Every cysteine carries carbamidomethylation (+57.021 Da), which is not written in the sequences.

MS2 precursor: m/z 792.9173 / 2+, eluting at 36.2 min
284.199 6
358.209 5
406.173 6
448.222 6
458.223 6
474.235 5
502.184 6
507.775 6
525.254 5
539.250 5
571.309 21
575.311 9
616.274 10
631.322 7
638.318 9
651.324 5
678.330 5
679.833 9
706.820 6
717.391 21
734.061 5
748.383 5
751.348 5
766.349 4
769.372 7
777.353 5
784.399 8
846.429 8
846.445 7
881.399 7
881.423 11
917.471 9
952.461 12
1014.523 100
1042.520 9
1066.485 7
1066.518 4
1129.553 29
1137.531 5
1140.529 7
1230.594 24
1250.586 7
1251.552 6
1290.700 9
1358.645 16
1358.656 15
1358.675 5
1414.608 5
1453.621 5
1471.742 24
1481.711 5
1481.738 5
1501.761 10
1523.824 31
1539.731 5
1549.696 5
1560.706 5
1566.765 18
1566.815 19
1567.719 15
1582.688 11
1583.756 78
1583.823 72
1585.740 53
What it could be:
  LIGATN[Deamidated]PAEAAEGTIR | 99%
Modifications: deamidation on N6
Elemental formula: C67H113N19O25
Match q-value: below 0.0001
Organism: Chryseobacterium nematophagum
Peak assignments: 1014.523 (y10); 1129.553 (y11); 1230.594 (y12); 1471.742 (y15); 717.391 (y7); 571.309 (b6); 1358.656 (y14); 679.833 (y14^2); 917.471 (y9); 575.311 (y5); 784.399 (parent-17^2); 846.429 (y8); 284.199 (b3); 651.324 (y13^2)

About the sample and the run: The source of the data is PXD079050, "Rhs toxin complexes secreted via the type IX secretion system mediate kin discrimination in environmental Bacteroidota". Source species: Chryseobacterium nematophagum. The study asks how Rhs toxin complexes (RtnA, RtnB, RtnC) of Chryseobacterium nematophagum are secreted and whether secretion depends on the type IX secretion system. Culture supernatant proteins (secretomes) from wild type and a T9SS mutant were compared by label-free proteomics, three replicates each. Sample details: material: culture supernatant (secreted proteins); genotype: wild type; time: overnight culture; extract: TCA precipitation. Digestion of the proteins employed trypsin. Source instrument: timsTOF HT.